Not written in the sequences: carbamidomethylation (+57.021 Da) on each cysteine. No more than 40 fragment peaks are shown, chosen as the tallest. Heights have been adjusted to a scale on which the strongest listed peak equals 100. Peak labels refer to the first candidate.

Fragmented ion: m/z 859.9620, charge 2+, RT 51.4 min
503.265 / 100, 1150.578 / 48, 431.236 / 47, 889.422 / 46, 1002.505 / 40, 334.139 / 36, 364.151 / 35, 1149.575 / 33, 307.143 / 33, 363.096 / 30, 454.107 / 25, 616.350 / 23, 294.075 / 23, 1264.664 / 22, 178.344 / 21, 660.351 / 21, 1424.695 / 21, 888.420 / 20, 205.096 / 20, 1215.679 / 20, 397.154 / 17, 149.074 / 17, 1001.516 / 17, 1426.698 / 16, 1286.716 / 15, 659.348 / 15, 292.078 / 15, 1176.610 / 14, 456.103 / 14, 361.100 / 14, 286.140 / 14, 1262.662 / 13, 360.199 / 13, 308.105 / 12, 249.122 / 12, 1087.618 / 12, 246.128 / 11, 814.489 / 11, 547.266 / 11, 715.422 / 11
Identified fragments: b2+ 205.096; internal-GEV 286.140; y2+ 307.143; b3+ 334.139; y4+ 503.265; y5+ 616.350; y6+ 715.422; y7+ 814.489; y10+ 1087.618; y12+ 1215.679; y13+ 1286.716
Assignment: FGEVAGASSVVVLPVCK - secure
Elemental formula: C77H127N19O23S
Calculated monoisotopic mass: 1717.9073 Da
Precursor error: +1.3 ppm
Intensity explained: 31%
Measured neutral mass: 1717.909 Da
Order not shown by the fragments: F1-G2, G6-A7, S8-V10, P14-V15, C16-K17

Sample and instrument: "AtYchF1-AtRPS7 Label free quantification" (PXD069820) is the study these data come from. Organism(s): Arabidopsis thaliana. Sample details: material: whole seedlings; time: 11 days old. The digest was prepared with trypsin. The instrument was Orbitrap Fusion Lumos, and the fragmentation method was HCD.